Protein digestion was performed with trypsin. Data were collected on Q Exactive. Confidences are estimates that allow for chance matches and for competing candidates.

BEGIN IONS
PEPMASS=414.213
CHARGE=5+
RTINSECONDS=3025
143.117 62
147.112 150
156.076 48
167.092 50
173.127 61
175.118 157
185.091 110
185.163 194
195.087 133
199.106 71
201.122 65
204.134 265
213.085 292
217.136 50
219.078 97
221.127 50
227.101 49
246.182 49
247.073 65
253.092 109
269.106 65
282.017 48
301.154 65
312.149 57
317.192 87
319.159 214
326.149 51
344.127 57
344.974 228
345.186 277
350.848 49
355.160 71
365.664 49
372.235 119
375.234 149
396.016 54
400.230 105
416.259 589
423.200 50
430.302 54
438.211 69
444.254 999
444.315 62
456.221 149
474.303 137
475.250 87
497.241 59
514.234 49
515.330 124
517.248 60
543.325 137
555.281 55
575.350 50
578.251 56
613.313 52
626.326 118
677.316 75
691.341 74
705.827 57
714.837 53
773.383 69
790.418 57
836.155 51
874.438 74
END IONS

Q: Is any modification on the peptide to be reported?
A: Modified: yes (deamidation on N17).

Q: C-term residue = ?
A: Lysine, symbol K.

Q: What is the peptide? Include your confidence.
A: RSTVVPDMIGHTFAVHN(+0.98)GK
Confidence in the match: 0.99

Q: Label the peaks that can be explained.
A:
147.11 y1
204.13 y2
319.16 y3
456.22 y4
555.28 y5
626.33 y6
773.38 y7
874.44 y8
438.21 y12 3+
345.19 b3
444.25 b4
543.33 b5
497.24 y9-H2O 2+
705.83 y13-NH3 2+
317.19 a3
416.26 a4
515.33 a5
344.13 PDM internal
514.23 PDMIG internal

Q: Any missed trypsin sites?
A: 1, namely after R1.

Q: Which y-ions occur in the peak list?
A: y1, y2, y3, y4, y5, y6, y7, y8 and y12.